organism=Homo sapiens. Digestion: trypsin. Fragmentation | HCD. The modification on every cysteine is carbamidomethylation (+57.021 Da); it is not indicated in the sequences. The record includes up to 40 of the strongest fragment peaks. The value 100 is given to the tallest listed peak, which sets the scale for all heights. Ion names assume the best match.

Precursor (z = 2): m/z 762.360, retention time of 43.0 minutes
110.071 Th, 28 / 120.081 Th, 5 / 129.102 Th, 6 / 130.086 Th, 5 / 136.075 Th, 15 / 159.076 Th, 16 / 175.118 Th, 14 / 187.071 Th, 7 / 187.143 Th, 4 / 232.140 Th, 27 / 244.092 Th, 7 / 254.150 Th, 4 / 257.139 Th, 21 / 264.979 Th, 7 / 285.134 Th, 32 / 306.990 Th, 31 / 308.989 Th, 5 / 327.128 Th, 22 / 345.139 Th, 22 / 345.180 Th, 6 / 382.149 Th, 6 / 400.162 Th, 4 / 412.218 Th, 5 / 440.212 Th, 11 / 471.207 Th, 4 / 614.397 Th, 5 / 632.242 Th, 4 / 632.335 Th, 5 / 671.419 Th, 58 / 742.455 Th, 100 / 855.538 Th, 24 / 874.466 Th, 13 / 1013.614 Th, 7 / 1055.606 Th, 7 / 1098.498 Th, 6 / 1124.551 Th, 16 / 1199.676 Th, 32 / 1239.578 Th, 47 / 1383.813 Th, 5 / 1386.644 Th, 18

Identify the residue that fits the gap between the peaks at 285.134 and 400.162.
Here the gap is 115.028, a match for aspartate (D) with its residue mass of 115.027.

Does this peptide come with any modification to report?
Nope.

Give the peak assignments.
175.118 (y1); 232.140 (y2); 632.335 (y6); 874.466 (y8); 1124.551 (y10); 1239.578 (y11); 1386.644 (y12); 285.134 (b2); 400.162 (b3); 382.149 (b3-H2O); 632.242 (b5-H2O); 257.139 (a2); 110.071 (Imm-H); 120.081 (Imm-F); 136.075 (Imm-Y)

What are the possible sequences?
HFDSYIETALDGR (confidence 99%)